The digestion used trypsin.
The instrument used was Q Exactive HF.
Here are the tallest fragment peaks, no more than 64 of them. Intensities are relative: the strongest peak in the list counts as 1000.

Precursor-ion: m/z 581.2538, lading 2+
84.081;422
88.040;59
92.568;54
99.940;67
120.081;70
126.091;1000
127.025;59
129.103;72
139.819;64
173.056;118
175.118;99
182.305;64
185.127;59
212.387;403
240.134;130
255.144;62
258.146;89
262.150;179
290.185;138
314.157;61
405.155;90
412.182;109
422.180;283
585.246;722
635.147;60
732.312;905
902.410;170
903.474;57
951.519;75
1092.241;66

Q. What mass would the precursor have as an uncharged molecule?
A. In daltons, 1160.493, from (m/z − 1.00728) × 2.

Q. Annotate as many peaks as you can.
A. 175.118 [y1 +R]; 262.150 [y2 +S]; 422.180 [y3 +C[Carbamidomethyl]]; 585.246 [y4 +Y]; 732.312 [y5 +F]; 902.410 [y6 +K[Acetyl]]; 173.056 [b2 +DG]; 405.155 [y3-NH3]; 412.182 [b4-H2O]; 88.040 [a1]; 240.134 [int(SK[Acetyl]-H2O)]; 258.146 [int(SK[Acetyl])]; 120.081 [Imm-F]; 126.091 [Imm-K(ac)-NH3]

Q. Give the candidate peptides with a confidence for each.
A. DGSK[Acetyl]FYC[Carbamidomethyl]SR
ID confidence: 0.99

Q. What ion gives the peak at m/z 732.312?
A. The annotation at m/z 732.312 is y5, which stands for the last 5 residues (FYCSR), charge 1+.

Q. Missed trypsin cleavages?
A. Missed cleavages: none.

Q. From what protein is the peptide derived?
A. Peptidyl-prolyl cis-trans isomerase FKBP7 (Fkbp7, O54998), residues 63 to 71.

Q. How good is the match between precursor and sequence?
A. Taking 581.2533 as the calculated m/z, the error equals +0.9 ppm.